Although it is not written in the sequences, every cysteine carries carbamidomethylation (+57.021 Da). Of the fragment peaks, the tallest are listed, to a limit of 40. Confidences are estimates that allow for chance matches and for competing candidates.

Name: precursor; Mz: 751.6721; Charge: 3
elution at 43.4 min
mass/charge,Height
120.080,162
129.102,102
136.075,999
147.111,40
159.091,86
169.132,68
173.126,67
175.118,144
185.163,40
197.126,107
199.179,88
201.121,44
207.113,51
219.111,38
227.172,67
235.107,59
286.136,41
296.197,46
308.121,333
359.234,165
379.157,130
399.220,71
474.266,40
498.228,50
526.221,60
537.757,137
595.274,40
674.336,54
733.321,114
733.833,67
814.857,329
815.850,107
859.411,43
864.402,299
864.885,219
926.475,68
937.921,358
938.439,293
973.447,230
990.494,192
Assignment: SGYAFVYFEDERDAEDAIR, high
Modifications: none | Elemental formula: C100H141N25O35 | Theoretical neutral mass: 2252.0022 Da | Cleavages seen: 11 of 18 | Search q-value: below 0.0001 | Residues whose order the peaks leave open: S1-Y3, F8-E9, E11-D13, A14-E15, A17-I18
Explained peaks: 136.075 [immonium Y]; 937.921 [y15^2+]; 308.121 [b3]; 814.857 [y13^2+]; 864.402 [y14^2+]; 973.447 [y16^2+]; 359.234 [y3]; 120.080 [immonium F]; 175.118 [y1]; 537.757 [y9^2+]; 379.157 [b4]; 733.321 [y12^2+]; 526.221 [b5]; 235.107 [int. YA]; 674.336 [y6]; 207.113 [int. YA-28]; 498.228 [a5]; 595.274 [y10^2+]; 474.266 [y4]; 219.111 [int. AF]

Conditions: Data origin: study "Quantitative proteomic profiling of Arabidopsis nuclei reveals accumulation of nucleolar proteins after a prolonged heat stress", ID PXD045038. The biological source of the sample is Arabidopsis thaliana. Sample details: strain: Col-0; material: seedling nuclei; time: 15-day-old seedlings; medium: MS medium with 1% sucrose; extract: nuclear protein extract. The proteins had been digested by trypsin. The instrument in this experiment was Q Exactive Plus.